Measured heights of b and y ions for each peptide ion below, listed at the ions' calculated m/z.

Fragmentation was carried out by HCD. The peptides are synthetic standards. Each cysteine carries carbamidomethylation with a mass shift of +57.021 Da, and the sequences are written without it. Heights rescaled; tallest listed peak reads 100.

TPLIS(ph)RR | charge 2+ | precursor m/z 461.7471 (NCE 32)
175.119, 100% "y1"
199.108, 47% "b2"
306.155, 2% "y4^2+"
312.192, 34% "b3"
331.220, 18% "y2"
411.223, 38% "y6^2+"
425.276, 4% "b4"
498.218, 13% "y3"
611.302, 10% "y4"
724.387, 12% "y5"

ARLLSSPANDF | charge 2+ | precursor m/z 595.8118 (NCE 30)
166.086, 47% "y1"
228.146, 5% "b2"
281.113, 37% "y2"
341.230, 4% "b3"
363.219, 6% "b7^2+"
395.156, 7% "y3"
398.737, 3% "b8^2+"
454.314, 27% "b4"
455.759, 2% "b9^2+"
513.272, 16% "b10^2+"
541.346, 23% "b5"
563.246, 23% "y5"
628.378, 100% "b6"
650.278, 4% "y6"
725.430, 1% "b7"
796.468, 52% "b8"
910.510, 43% "b9"
1025.537, 32% "b10"

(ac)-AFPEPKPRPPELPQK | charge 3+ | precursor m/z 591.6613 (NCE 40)
147.113, 34% "y1"
261.123, 13% "b2"
275.171, 13% "y2"
356.205, 2% "y6^2+"
358.176, 4% "b3"
372.224, 100% "y3"
482.782, 3% "y8^2+"
485.308, 19% "y4"
531.309, 36% "y9^2+"
595.356, 12% "y10^2+"
643.883, 81% "y11^2+"
701.380, 3% "b12^2+"
708.404, 5% "y12^2+"
711.404, 3% "y6"
756.930, 13% "y13^2+"
808.456, 25% "y7"
964.557, 2% "y8"
1061.610, 87% "y9"
1189.705, 5% "y10"
1286.758, 36% "y11"
1415.801, 2% "y12"

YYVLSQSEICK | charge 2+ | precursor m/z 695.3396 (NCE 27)
147.113, 3% "y1"
307.143, 16% "y2"
327.134, 100% "b2"
420.228, 8% "y3"
426.202, 41% "b3"
482.742, 2% "y8^2+"
532.276, 3% "y9^2+"
539.286, 4% "b4"
549.270, 5% "y4"
613.808, 1% "y10^2+"
626.318, 2% "b5"
636.302, 16% "y5"
764.361, 13% "y6"
851.393, 80% "y7"
964.477, 81% "y8"
1063.545, 70% "y9"
1226.609, 7% "y10"

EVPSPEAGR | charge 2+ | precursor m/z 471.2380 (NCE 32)
175.119, 3% "y1"
229.118, 8% "b2"
232.140, 1% "y2"
265.140, 51% "y5^2+"
303.178, 11% "y3"
308.656, 6% "y6^2+"
357.182, 40% "y7^2+"
432.220, 6% "y4"
529.273, 100% "y5"
616.305, 32% "y6"
713.358, 83% "y7"